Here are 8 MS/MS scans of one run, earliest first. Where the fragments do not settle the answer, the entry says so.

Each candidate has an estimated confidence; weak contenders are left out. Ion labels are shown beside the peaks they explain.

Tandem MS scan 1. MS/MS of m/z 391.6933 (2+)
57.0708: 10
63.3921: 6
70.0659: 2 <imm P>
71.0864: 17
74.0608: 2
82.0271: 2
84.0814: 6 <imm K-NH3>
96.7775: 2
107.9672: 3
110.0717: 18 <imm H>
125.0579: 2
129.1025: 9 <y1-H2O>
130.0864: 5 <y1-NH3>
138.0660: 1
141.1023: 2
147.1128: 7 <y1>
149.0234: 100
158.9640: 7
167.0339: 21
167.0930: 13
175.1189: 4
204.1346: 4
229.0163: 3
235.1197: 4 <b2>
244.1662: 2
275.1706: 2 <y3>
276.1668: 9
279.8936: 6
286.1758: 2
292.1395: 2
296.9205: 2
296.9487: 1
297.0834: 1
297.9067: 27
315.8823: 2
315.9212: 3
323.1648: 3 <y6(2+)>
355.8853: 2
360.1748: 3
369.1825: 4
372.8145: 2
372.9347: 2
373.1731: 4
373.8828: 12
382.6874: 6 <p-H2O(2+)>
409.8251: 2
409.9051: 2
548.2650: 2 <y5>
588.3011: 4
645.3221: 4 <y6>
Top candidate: HPSE[+57.0215]GAK (30%)

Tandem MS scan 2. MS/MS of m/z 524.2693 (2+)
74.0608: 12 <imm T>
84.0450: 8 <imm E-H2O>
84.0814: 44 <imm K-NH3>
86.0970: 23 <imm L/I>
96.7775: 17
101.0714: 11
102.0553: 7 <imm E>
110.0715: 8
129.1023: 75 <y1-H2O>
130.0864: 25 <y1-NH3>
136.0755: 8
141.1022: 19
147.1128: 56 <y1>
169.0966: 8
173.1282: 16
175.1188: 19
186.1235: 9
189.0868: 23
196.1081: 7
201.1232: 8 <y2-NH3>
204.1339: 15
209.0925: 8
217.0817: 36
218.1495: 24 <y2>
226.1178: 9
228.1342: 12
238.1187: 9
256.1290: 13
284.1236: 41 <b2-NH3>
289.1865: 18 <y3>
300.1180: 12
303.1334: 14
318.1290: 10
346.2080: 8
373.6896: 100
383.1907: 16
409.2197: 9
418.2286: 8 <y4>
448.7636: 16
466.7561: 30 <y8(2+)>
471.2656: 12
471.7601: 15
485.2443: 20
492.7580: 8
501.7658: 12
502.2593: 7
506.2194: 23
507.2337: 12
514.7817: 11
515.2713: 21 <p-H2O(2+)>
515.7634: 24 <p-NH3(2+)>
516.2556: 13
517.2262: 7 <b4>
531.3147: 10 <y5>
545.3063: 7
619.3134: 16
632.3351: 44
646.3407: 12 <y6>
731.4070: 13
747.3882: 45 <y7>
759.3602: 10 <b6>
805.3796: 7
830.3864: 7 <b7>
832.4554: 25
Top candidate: DK[+57.0215]TDIEAAK (65%); else [+57.0215]-DKTDIEAAK (5%)
These differ only in where the modification sits.

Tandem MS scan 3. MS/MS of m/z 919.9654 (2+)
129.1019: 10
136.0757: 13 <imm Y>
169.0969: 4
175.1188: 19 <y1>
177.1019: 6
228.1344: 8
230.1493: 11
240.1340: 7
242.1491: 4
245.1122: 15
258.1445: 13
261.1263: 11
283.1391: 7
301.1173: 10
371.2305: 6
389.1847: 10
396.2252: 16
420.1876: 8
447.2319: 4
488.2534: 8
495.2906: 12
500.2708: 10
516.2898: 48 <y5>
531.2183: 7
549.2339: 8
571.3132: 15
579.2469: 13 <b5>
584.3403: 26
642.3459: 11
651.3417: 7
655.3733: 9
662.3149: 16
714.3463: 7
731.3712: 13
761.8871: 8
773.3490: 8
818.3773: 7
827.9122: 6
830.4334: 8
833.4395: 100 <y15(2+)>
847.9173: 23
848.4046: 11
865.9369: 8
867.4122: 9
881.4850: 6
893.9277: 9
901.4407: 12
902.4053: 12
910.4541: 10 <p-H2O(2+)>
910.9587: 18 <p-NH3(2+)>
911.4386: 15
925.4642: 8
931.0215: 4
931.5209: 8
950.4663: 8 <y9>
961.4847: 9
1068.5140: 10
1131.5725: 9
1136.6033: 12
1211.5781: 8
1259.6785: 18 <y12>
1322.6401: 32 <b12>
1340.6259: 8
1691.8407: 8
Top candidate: GDSYRPVIFTADAAQAR via the M+1 peak (80%)

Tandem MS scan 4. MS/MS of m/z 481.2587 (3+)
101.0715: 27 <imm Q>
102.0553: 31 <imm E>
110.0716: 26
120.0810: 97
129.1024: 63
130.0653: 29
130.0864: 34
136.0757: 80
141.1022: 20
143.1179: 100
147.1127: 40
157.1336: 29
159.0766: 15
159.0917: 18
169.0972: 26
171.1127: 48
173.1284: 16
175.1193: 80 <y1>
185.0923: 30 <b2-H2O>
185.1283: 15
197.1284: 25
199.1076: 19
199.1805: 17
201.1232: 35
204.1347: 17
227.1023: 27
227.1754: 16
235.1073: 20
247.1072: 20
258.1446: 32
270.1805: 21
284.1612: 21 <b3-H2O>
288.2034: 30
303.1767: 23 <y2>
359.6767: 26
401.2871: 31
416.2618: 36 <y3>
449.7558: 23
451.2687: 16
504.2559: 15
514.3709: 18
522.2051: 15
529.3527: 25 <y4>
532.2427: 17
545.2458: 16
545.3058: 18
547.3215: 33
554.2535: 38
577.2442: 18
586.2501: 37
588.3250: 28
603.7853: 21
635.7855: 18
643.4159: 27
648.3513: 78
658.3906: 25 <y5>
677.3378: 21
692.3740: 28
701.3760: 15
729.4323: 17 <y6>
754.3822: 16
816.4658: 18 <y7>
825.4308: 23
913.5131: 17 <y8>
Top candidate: TTVPEPSAELLQR via the M+1 peak (90%)
Chemical formula: C62H105N17O22

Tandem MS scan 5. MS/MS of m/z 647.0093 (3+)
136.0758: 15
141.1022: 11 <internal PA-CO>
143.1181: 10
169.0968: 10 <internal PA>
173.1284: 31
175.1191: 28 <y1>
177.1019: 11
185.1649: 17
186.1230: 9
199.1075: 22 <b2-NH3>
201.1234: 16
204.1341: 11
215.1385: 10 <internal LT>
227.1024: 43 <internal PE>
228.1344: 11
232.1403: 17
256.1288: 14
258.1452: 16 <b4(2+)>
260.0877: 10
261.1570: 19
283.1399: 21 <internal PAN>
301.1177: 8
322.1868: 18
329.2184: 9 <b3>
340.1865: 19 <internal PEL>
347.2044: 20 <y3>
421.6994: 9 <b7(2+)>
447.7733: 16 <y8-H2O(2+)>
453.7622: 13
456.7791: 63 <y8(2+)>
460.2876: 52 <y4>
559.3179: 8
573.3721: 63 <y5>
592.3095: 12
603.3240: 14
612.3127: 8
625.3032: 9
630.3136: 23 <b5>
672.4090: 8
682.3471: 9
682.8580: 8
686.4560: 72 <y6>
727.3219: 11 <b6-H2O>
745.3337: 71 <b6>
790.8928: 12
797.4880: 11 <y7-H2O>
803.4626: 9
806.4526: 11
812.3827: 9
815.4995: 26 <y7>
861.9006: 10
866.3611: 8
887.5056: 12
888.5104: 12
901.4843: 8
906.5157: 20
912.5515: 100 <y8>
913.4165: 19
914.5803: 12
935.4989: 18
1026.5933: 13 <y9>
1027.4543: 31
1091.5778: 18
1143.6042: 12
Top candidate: SKLE[+57.0215]DDPANPELILTAR (30%); else SKLED[+57.0215]DPANPELILTAR (20%); else [+57.0215]-SKLEDDPANPELILTAR (15%)
These differ only in where the modification sits.

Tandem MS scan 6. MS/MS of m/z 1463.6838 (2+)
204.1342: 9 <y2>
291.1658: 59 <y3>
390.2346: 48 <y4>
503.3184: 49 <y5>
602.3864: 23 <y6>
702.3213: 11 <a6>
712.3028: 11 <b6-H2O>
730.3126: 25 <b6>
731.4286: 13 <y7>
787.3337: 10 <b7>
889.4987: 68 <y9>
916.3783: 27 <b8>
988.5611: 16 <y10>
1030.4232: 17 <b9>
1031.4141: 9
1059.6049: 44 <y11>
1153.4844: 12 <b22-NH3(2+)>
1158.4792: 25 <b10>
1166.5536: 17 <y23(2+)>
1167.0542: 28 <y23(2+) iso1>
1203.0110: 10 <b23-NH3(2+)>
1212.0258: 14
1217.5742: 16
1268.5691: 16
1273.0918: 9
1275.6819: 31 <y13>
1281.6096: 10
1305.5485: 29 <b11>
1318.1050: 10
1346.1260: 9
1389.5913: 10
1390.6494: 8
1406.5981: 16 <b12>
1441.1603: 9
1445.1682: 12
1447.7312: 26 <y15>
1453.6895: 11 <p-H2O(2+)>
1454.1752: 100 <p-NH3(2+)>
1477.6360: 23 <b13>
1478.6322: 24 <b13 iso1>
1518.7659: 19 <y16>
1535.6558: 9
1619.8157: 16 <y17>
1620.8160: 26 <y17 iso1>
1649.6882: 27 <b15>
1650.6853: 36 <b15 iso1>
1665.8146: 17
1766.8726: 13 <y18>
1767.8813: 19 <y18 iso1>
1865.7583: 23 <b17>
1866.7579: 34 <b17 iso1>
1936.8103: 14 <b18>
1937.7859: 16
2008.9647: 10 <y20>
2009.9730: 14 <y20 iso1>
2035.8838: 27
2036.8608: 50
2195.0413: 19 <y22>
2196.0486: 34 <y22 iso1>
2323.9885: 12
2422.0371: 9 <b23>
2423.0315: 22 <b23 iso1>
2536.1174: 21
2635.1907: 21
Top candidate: SFEQTHGENQFTAGDTDAVGTEVLVSGK via the M+2 peak (99%)
Chemical formula: C124H190N34O48

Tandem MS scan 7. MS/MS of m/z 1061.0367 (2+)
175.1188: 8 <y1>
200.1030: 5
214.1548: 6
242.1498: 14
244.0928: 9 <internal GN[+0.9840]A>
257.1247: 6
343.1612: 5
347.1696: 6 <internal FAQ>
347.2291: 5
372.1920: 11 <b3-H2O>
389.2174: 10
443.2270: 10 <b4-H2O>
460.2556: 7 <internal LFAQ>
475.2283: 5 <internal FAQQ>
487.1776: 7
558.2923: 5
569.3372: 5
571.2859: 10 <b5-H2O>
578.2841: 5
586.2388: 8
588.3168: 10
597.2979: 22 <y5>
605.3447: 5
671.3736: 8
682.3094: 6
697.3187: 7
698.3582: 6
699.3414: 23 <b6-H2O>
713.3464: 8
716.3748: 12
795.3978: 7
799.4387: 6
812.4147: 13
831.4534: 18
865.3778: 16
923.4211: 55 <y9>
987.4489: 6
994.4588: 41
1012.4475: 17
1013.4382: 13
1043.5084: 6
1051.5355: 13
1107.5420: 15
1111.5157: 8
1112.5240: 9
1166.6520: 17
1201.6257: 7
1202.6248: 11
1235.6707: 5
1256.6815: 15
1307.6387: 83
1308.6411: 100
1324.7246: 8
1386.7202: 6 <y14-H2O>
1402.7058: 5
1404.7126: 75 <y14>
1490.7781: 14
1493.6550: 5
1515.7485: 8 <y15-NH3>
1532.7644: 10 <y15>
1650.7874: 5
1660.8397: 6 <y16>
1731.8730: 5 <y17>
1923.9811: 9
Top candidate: ELFAQQPALISPGGN[+0.9840]AYTSR (85%)
Chemical formula: C94H145N25O31

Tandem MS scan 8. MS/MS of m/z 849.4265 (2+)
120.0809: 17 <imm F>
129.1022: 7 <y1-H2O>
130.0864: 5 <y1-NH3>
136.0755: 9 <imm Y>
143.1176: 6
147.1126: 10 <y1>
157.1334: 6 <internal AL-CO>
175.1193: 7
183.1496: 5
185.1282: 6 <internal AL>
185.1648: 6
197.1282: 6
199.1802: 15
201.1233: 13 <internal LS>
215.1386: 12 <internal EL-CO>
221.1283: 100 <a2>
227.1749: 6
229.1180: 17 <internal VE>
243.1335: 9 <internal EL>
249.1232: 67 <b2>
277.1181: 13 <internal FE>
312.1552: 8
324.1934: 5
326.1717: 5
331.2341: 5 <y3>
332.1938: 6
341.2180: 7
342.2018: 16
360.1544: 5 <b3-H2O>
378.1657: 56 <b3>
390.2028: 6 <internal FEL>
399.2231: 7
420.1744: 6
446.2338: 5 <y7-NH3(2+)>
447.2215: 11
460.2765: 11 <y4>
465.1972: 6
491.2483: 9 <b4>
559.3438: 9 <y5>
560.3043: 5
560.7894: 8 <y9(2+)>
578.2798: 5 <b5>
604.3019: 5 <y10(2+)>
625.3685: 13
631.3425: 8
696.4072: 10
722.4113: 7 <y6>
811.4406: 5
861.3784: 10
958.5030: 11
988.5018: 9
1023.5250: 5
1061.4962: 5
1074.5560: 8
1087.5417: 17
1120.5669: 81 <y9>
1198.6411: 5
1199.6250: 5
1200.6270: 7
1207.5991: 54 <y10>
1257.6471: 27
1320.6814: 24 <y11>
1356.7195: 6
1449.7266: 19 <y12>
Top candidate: TFELSPS[+27.9949]WYVEALK (85%)
Chemical formula: C81H116N16O24

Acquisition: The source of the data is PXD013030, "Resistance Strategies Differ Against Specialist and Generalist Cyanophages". Sample details: organism: Synechococcus; treatment: cyanophage infection. The digesting enzyme was trypsin. Acquisition details: instrument Q Exactive, fragmentation HCD.